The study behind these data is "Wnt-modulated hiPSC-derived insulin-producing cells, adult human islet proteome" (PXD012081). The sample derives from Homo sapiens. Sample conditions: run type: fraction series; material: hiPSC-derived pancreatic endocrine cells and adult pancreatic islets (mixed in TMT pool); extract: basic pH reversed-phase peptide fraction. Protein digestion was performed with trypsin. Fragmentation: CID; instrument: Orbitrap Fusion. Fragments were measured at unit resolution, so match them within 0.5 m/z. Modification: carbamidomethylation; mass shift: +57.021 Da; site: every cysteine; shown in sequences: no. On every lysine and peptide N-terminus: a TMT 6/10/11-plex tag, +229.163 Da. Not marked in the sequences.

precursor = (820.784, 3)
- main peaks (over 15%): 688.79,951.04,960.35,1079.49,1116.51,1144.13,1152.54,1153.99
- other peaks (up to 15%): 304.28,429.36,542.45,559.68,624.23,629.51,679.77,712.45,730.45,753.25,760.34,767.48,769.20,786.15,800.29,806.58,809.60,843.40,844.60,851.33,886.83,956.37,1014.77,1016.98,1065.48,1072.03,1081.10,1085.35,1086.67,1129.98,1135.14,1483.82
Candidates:
  AQLSTILEEEKAQQEER - high, 99%
Modifications: only the fixed ones | Bonds covered: 13 of 16 | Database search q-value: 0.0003 | Organism: Homo sapiens | Precursor neutral mass: 2459.330 Da | Order taken from the database: A1-Q2, E16-R17
Fragment annotation:
y2	304.28
y6	760.34
y7^2+	559.68
y8^2+	624.23
y9^2+	688.79
y10^2+	753.25
y11^2+	809.60
y14^2+	960.35
y15^2+	1016.98
b2	429.36
b3	542.45
b4	629.51
b5	730.45
b6	843.40
b11^2+	851.33
b12^2+	886.83
b14^2+	1014.77
b15^2+	1079.49
y11-H2O^2+	800.29
b5-H2O	712.45
y16-NH3^2+ or y16-H2O^2+	1072.03
b6 M+1	844.60